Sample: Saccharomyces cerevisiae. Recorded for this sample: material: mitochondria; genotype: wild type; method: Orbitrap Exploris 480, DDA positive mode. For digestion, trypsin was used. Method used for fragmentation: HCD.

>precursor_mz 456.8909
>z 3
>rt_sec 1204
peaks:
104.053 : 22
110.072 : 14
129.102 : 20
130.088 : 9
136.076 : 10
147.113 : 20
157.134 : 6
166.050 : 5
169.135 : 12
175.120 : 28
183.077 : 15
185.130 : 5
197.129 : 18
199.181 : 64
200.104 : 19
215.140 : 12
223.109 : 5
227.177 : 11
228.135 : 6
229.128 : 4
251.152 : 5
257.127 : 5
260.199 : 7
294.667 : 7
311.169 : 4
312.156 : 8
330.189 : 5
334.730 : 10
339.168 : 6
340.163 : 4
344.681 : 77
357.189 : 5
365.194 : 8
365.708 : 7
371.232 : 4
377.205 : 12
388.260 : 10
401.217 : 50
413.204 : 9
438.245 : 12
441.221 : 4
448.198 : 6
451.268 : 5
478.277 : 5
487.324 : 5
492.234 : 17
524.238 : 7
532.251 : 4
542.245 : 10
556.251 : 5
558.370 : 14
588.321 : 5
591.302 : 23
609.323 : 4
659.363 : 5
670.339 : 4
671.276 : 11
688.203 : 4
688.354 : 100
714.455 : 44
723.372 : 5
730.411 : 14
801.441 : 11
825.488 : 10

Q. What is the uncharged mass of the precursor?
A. Using (m/z − 1.00728) × 3, the mass is 1367.651 Da.

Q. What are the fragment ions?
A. 175.120 y(1) +R; 401.217 y(3) +PE; 532.251 y(4) +M; 228.135 b(2) +LN; 365.194 b(3) +H; 478.277 b(4) +L; 609.323 b(5) +M; 723.372 b(6) +N; 591.302 b(5)-H2O; 524.238 b(9)-H2O(2+); 104.053 imm(M); 110.072 imm(H)

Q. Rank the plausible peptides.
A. LNHLMNNMPER, 0.99
Apparently also in the isolation window: LIPVDTEK/2 at m/z 457.77, with 147.113 y(1); 227.177 b(2); 377.205 y(3); 492.234 y(4); 688.354 y(6); 801.441 y(7)